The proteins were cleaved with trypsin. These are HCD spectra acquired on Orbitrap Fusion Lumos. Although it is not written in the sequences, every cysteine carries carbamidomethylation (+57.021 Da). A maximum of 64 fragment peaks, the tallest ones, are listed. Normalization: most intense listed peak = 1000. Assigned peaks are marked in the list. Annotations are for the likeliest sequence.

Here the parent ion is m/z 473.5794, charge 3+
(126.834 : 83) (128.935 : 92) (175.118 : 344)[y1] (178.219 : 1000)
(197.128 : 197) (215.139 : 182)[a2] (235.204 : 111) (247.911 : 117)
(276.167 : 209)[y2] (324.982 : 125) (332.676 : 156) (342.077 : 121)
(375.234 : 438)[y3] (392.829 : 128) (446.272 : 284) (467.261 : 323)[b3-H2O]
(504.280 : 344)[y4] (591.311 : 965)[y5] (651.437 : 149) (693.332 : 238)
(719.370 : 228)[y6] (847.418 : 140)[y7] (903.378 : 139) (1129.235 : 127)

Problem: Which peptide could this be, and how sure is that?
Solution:
1. EIK[GG]SQQSEVTR [0.99]

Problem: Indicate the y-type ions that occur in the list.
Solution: y1, y2, y3, y4, y5, y6 and y7.

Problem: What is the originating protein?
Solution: SH3 domain-binding glutamic acid-rich-like protein 3 (SH3BGRL3, Q9H299), residues 16 to 26.